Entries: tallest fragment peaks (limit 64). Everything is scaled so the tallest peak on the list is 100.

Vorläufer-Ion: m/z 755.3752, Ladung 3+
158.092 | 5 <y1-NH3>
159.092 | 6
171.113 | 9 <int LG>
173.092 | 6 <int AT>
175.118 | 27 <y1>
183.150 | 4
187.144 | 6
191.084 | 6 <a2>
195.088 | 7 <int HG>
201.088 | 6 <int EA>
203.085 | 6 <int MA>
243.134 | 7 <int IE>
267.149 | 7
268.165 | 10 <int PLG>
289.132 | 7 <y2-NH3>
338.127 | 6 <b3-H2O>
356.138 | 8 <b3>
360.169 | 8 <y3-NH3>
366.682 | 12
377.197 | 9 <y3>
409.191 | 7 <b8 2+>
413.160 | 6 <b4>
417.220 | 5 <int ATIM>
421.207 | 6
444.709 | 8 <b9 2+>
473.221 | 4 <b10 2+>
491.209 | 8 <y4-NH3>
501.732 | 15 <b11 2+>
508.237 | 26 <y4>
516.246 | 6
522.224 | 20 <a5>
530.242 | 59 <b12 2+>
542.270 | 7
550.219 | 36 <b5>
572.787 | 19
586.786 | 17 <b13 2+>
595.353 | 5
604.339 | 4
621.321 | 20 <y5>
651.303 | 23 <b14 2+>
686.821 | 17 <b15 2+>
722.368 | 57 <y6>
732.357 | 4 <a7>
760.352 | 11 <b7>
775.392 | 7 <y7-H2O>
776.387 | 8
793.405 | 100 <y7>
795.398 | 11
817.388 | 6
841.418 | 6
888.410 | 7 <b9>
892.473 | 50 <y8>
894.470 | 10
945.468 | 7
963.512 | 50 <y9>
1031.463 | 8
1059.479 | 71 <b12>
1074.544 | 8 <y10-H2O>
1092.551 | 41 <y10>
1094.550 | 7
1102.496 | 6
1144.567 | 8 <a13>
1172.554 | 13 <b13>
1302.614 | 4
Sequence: SMHGHPLGAGGGIEAVATIMAMR
Match confidence: very strong, 99%
Mods: none
Calculated mass: 2263.1024 Da
Bonds covered: 18 of 22
Neutral mass: 2263.104 Da
Residues the ladder does not order: S1-H3, P6-L7, A21-M22

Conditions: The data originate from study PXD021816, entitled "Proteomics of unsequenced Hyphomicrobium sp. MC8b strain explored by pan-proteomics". Sample organism: Hyphomicrobium sp. MC8b. Sample details: strain: MC8b; material: cells; medium: mineral minimal medium; time: exponential phase; genome: PRJEB40967. Proteolytic enzyme: trypsin. The mass spectrometer was Q Exactive HF.